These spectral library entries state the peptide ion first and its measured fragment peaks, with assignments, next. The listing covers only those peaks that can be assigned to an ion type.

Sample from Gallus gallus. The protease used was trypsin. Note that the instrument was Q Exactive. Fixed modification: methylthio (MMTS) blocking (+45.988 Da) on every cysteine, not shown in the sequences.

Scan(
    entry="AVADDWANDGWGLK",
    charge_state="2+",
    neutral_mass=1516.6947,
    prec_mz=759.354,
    mz=[143.118,147.113,159.090,171.113,242.151,260.197,274.119,302.112,317.218,357.175,503.295,560.317,675.346,772.363,789.389,843.399,860.426,1046.504,1161.532,1276.562,1347.597],
    intensity=[100,13,27,70,10,4,5,20,19,4,9,32,12,3,29,3,52,25,14,19,27],
    annotation=["a2","y1","imm(W)","b2","b3","y2","internal-DW-28","internal-DW","y3","b4","y4","y5","y6","y7-17","y7","y8-17","y8","y9","y10","y11","y12"]
)
Match probability: 0.99

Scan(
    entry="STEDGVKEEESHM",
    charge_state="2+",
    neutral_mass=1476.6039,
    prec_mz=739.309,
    mz=[102.055,110.072,161.092,171.079,189.086,225.100,287.118,300.120,346.125,374.150,387.190,445.190,523.236,580.750,636.271,645.271,655.777,664.783,730.309,743.263,761.277,889.372,1045.471,1104.475,1160.481,1173.497,1191.506,1289.527],
    intensity=[15,100,19,20,23,11,28,12,4,17,4,5,11,13,8,11,6,12,18,8,16,36,19,10,13,15,18,6],
    annotation=["imm(E)","imm(H)","a2","b2-18","b2","internal-SH","y2","b3-18","internal-TED","y3","internal-KEE","y7(2+)","y9(2+)","y10(2+)","y11-18(2+)","y11(2+)","b12-18(2+)","b12(2+)","prec-18(2+)","y6-18","y6","y7","y9","b10","y10","b11-18","b11","y11"]
)
Match probability: 0.99

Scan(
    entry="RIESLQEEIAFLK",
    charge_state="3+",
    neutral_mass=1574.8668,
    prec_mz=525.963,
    mz=[101.071,102.054,120.081,147.113,173.129,191.118,201.124,260.196,270.192,314.171,332.197,399.232,407.265,443.215,468.257,478.303,486.267,571.355,581.338,591.380,599.351,699.409,720.428,727.409,828.456,831.459,839.420,849.477,856.449,960.504,968.467,985.492],
    intensity=[45,29,30,40,25,5,17,37,7,7,12,26,26,7,31,35,100,52,5,22,72,12,18,28,7,5,4,34,12,13,5,12],
    annotation=["imm(Q)","imm(E)","imm(F)","y1","internal-SL-28","b3-18(2+)","internal-SL","y2","b2","internal-EIA","internal-IAF","b3","y3","internal-EEIA","b4-18","y4","b4","a5","b5-18","y5","b5","a6","y6","b6","a7","y7-18","b7-17","y7","b7","y8-17","b8-17","b8"]
)
Match probability: 0.99

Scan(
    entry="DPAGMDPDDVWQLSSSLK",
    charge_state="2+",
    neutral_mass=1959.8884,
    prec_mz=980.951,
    mz=[104.054,147.113,159.092,185.094,213.087,226.119,266.114,284.124,304.096,315.144,328.115,341.146,347.232,434.261,472.187,521.294,587.213,613.260,634.377,687.848,741.324,745.407,762.437,948.514,1013.384,1047.582,1277.627,1374.691,1489.718,1677.777],
    intensity=[5,9,6,35,48,9,19,44,3,5,9,58,5,9,32,26,30,5,23,11,7,6,17,33,6,14,6,100,40,23],
    annotation=["imm(M)","y1","imm(W)","a2","b2","internal-PAG","b3-18","b3","internal-GMD","internal-WQ","internal-DPD","b4","y3","y4","b5","y5","b6","internal-PDDVW","y6","y12(2+)","internal-PDDVWQ","y7-17","y7","y8","b10","y9","y11","y12","y13","y15"]
)
Match probability: 0.99

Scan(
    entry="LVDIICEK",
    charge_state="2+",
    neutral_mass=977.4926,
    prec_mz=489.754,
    mz=[147.113,185.164,201.124,213.160,227.174,229.118,235.093,251.051,258.144,263.088,276.156,279.047,328.187,342.203,392.130,425.153,538.238,651.320,766.348,865.415],
    intensity=[38,100,34,19,7,34,6,2,14,6,13,3,15,21,5,43,19,11,34,9],
    annotation=["y1","a2","internal-DI-28","b2","internal-II","internal-DI","internal-IC-28","internal-CE-28","y2-18","internal-IC","y2","internal-CE","b3","internal-DII","internal-ICE","y3","y4","y5","y6","y7"]
)
Match probability: 0.99

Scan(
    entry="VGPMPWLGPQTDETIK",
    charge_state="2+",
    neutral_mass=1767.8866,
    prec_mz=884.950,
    mz=[101.071,104.053,129.101,147.113,254.151,357.197,385.192,397.222,692.862,806.909,931.474,988.497,1101.577,1287.666,1384.712],
    intensity=[10,11,18,23,56,8,6,18,47,8,31,90,43,15,100],
    annotation=["imm(Q)","imm(M)","a2","y1","b3","a4","b4","internal-PWL","y12(2+)","y14(2+)","y8","y9","y10","y11","y12"]
)
Match probability: 0.99